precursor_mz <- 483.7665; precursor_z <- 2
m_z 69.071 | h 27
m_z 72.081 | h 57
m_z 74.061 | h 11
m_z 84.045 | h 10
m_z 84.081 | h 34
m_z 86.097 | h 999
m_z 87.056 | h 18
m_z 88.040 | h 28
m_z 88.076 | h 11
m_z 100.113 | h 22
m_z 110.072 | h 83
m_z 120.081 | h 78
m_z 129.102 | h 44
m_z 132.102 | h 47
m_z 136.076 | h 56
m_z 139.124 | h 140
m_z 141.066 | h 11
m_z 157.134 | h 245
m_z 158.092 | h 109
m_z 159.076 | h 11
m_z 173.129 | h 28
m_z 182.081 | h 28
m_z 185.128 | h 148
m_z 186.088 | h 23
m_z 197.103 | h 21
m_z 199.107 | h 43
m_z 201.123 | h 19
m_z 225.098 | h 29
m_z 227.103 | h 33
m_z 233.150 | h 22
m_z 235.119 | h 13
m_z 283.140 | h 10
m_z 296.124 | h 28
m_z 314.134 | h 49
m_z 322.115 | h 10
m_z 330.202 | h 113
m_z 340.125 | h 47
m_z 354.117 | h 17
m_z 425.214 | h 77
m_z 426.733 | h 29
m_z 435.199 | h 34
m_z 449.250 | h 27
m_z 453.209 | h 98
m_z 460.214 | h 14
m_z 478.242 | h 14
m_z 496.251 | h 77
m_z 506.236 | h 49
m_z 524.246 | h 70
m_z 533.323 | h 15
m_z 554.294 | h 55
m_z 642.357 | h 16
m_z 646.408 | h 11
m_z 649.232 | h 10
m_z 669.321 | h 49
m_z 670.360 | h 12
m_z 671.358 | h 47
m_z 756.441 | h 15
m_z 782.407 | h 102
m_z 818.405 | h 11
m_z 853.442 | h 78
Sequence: IALDSHPTI, probability 0.98
Mods: none
Chemical formula: C43H71N11O14
Monoisotopic mass: 965.5182 Da
Precursor mass error: +0.3 ppm
Share of listed intensity explained: 62%
Cleavages seen: 7 of 8
Protein's organism: Homo sapiens
What each peak is:
  74.061 Imm-T
  86.097 Imm-L/I
  88.040 Imm-D
  110.072 Imm-H
  132.102 y1
  157.134 a2
  185.128 b2
  197.103 internal SH-CO
  199.107 internal PT
  225.098 internal SH
  233.150 y2
  235.119 internal HP
  322.115 internal DSH-H2O
  330.202 y3
  340.125 internal DSH
  449.250 y4-H2O
  453.209 internal LDSH
  554.294 y5
  669.321 y6
  782.407 y7
  853.442 y8

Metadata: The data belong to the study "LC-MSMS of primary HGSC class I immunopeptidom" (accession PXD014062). The sample under study is from Homo sapiens. Recorded for this sample: material: ovarian tumor tissue; clinical group: high-grade serous ovarian carcinoma; extract: MHC class I immunoprecipitated peptides (W6/32). Was there a digestion step? No, the peptides were measured without protease treatment. Recorded on Q Exactive HF.